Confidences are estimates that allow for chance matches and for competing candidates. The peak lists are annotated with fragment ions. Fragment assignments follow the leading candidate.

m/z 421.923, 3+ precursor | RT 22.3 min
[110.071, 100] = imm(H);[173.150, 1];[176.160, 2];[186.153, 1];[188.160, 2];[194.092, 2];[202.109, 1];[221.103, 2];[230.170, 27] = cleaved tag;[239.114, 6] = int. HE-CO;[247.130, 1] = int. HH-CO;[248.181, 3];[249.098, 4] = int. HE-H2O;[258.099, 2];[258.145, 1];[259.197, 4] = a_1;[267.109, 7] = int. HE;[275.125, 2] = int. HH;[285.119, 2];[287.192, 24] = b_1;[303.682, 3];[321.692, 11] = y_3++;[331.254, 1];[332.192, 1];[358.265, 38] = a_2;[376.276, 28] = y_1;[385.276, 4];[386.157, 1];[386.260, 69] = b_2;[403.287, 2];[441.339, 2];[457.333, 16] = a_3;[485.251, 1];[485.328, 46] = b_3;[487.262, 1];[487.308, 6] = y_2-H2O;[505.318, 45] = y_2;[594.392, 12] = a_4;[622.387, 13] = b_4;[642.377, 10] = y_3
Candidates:
#1 [TMT6plex]-GVVHHEK[TMT6plex] [99%]
Mods: a TMT 6/10/11-plex tag on the N-terminus and a TMT 6/10/11-plex tag on K7
Calculated mass: 1262.7501 Da
Intensity explained: 93%
Bond coverage: 6 of 6
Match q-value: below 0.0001
Organism: Mus musculus

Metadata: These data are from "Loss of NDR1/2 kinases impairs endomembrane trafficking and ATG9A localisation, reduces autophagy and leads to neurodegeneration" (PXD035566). The sample was sourced from Mus musculus. Conditions of this sample: strain: C57BL/6J background; material: hippocampus; time: postnatal day 20; extract: total proteome (phospho-enrichment flow-through), high-pH reversed-phase fraction; tmt mix: 5 control and 5 Ndr1/2 double knockout hippocampi; fraction: high-pH fraction 4. Proteins were subjected to digestion with trypsin. The spectra come from Orbitrap Eclipse, and fragmentation was by HCD.